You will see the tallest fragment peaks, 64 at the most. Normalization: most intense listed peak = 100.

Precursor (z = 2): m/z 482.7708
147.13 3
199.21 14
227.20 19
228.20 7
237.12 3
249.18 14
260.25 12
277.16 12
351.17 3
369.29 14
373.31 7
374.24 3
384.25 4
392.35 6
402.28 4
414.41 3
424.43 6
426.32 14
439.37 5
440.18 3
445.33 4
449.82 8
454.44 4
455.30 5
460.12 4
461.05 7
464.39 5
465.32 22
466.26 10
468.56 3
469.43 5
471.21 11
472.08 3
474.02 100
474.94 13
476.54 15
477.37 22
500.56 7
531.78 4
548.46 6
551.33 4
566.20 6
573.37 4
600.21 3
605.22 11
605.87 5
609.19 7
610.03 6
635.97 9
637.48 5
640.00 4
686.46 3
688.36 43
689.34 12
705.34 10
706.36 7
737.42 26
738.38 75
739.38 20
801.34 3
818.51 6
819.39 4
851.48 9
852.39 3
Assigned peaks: {"y1 +K": 147.13, "y2 +I": 260.25, "y5 +VVD": 573.37, "y6 +D": 688.36, "y7 +Y": 851.48, "y7++": 426.32, "b2 +LY": 277.16, "b6": 705.34, "b7 +I": 818.51, "a2": 249.18, "parent-H2O++": 474.02, "y6 13C": 689.34, "y7 13C": 852.39}
ID: LYDVVDIK - secure
Modifications: none | Mass error: -0.7 ppm | Explained intensity: 35% | Bonds covered: 5 of 7 | From protein: Ganglioside-induced differentiation-associated protein 2 (Gdap2, Q9DBL2) | Organism: Mus musculus

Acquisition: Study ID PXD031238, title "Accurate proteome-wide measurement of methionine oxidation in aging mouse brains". Organism of origin: Mus musculus. Cortex lysed in SDS/TEAB, oxidized with 18O or 16O H2O2, reduced, alkylated, S-trap trypsin digest; light/heavy titration mixes, high-pH C18 spin fractionation; nanoLC C18 on Orbitrap Fusion Lumos, DDA with ion-trap CID MS2. Enzyme used for proteolysis: trypsin. The instrument was Orbitrap Fusion Lumos, and the fragmentation method was CID. Fragment tolerance: 0.5 m/z.